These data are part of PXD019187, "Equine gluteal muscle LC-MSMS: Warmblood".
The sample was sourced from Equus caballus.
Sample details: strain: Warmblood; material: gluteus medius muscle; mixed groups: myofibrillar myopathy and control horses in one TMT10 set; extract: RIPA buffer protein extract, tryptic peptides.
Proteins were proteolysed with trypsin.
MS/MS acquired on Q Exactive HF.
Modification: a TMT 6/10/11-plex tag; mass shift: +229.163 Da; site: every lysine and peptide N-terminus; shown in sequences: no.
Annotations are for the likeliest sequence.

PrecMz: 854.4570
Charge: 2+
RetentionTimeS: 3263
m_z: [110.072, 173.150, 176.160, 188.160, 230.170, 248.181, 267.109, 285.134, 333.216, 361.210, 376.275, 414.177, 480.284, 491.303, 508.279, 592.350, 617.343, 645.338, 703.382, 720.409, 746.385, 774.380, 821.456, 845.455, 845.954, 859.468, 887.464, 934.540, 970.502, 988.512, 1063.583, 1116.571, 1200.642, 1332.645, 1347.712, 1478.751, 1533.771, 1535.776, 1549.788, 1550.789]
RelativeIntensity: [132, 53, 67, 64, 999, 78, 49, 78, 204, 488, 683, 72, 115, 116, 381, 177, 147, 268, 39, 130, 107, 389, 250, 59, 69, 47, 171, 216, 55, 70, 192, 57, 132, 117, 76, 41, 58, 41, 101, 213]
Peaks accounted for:
Imm-H	110.072
cleaved tag	230.170
int HE	267.109
int FH	285.134
a(1)	333.216
b(1)	361.210
y(1)	376.275
int FHE	414.177
a(2)	480.284
y(2)	491.303
b(2)	508.279
y(3)	592.350
a(3)	617.343
b(3)	645.338
y(4)-NH3	703.382
y(4)	720.409
a(4)	746.385
b(4)	774.380
y(5)	821.456
precursor-H2O++	845.455
precursor-NH3++	845.954
a(5)	859.468
b(5)	887.464
y(6)	934.540
b(6)-H2O	970.502
b(6)	988.512
y(7)	1063.583
b(7)	1116.571
y(8)	1200.642
b(9)	1332.645
y(9)	1347.712
Candidate: MFHELTQTDK, probability 99%
Modifications: only the fixed ones
Formula: C70[13C]8H124N16[15N]2O22S
Monoisotopic mass: 1706.9067 Da
Intensity explained: 89%
Protein's organism: Equus caballus